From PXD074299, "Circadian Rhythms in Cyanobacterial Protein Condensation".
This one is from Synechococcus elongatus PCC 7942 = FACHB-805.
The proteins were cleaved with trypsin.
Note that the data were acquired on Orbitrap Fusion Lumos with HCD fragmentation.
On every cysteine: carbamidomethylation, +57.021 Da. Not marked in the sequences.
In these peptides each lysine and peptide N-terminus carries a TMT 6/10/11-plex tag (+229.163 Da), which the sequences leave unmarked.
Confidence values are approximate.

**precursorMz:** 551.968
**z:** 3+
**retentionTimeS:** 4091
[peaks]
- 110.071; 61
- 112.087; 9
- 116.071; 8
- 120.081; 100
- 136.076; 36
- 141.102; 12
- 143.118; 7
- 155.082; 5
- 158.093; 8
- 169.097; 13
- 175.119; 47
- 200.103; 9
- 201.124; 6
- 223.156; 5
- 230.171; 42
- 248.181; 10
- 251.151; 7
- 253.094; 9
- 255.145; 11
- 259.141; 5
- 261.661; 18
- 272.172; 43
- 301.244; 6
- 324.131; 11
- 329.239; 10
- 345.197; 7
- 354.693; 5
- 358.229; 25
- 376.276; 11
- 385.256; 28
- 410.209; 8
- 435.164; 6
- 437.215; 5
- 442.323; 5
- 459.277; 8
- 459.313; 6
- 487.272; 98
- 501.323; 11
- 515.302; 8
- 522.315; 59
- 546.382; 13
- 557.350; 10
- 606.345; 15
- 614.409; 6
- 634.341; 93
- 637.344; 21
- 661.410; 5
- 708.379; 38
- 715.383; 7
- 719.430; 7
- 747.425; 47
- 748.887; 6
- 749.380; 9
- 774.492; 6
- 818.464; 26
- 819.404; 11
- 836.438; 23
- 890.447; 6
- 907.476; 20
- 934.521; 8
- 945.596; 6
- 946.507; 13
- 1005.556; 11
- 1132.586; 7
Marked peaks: 175.119 -> y1 +R, 272.172 -> y2 +P, 385.256 -> y3 +L, 522.315 -> y4 +H, 261.661 -> y4++, 637.344 -> y5 +D, 708.379 -> y6 +A, 354.693 -> y6++, 836.438 -> y7 +Q, 907.476 -> y8 +A, 358.229 -> b1 +Q, 487.272 -> b2 +E, 634.341 -> b3 +F, 747.425 -> b4 +L, 818.464 -> b5 +A, 1132.586 -> b8 +QAD, 158.093 -> y1-NH3, 255.145 -> y2-NH3, 410.209 -> y7-NH3++, 890.447 -> y8-NH3, 459.277 -> a2, 606.345 -> a3, 719.430 -> a4, 200.103 -> internal AQ, 223.156 -> internal HL-CO, 251.151 -> internal HL, 253.094 -> internal DH, 324.131 -> internal ADH, 437.215 -> internal ADHL, 110.071 -> H immonium, 112.087 -> R-NH3 immonium, 120.081 -> F immonium, 230.171 -> cleaved tag
Shortlist:
1. QEFLAQADHLPR (confidence 99%)
PTMs: only the fixed ones; Explained intensity: 76%; Backbone bonds with an ion: 11 of 11; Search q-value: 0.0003; Organism: Synechococcus elongatus; Measured neutral mass: 1652.882 Da